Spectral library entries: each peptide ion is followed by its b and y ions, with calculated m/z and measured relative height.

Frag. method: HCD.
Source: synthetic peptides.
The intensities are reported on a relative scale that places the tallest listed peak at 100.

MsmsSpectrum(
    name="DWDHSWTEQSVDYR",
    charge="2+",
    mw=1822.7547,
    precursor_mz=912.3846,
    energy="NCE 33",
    mz_array=np.array([175.119, 302.114, 338.182, 417.140, 453.209, 552.278, 554.199, 639.310, 641.231, 704.318, 761.831, 767.368, 827.311, 854.871, 896.411, 928.358, 997.458, 1057.401, 1183.538, 1185.460, 1270.570, 1407.629, 1486.587, 1522.656]),
    intensity_array=np.array([12, 5, 100, 3, 7, 2, 15, 9, 17, 11, 2, 10, 3, 2, 11, 1, 29, 2, 33, 4, 48, 5, 3, 3]),
    annotation=["y1+", "b2+", "y2+", "b3+", "y3+", "y4+", "b4+", "y5+", "b5+", "y11++", "y12++", "y6+", "b6+", "y13++", "y7+", "b7+", "y8+", "b8+", "y9+", "b9+", "y10+", "y11+", "b12+", "y12+"]
)

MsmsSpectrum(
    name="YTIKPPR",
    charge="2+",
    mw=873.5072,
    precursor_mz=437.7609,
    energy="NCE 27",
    mz_array=np.array([175.119, 249.163, 265.118, 272.172, 305.705, 356.229, 369.224, 378.202, 497.319, 506.297, 603.350, 610.404, 700.403, 711.451]),
    intensity_array=np.array([7, 7, 27, 2, 19, 46, 100, 1, 55, 1, 1, 52, 1, 10]),
    annotation=["y1+", "y4++", "b2+", "y2+", "y5++", "y6++", "y3+", "b3+", "y4+", "b4+", "b5+", "y5+", "b6+", "y6+"]
)

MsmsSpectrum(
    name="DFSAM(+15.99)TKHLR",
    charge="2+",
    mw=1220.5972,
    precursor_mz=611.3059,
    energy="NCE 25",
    mz_array=np.array([175.119, 263.103, 288.203, 350.135, 401.224, 421.172, 425.262, 436.742, 480.258, 553.357, 553.792, 568.207, 654.405, 669.255, 797.350, 801.440, 872.477, 959.509, 1047.493]),
    intensity_array=np.array([24, 18, 19, 7, 6, 3, 42, 22, 77, 13, 100, 7, 17, 4, 8, 20, 15, 19, 13]),
    annotation=["y1+", "b2+", "y2+", "b3+", "y6++", "b4+", "y3+", "y7++", "y8++", "y4+", "y9++", "b5+", "y5+", "b6+", "b7+", "y6+", "y7+", "y8+", "b9+"]
)

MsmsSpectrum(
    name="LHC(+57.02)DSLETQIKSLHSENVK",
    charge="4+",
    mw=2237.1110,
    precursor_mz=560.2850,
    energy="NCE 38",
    mz_array=np.array([147.113, 246.181, 251.150, 357.182, 360.224, 411.181, 489.267, 521.288, 526.208, 576.299, 577.830, 599.282, 613.240, 641.859, 692.383, 713.358, 726.324, 756.904, 826.442, 855.367, 913.474, 914.476, 1041.569, 1154.653]),
    intensity_array=np.array([50, 12, 100, 12, 12, 17, 10, 23, 12, 46, 14, 5, 52, 6, 15, 28, 26, 12, 14, 15, 44, 18, 22, 15]),
    annotation=["y1+", "y2+", "b2+", "y6++", "y3+", "b3+", "y4+", "y9++", "b4+", "y5+", "y10++", "b10++", "b5+", "y11++", "y12++", "y6+", "b6+", "y13++", "y7+", "b7+", "y8+", "y16++", "y9+", "y10+"]
)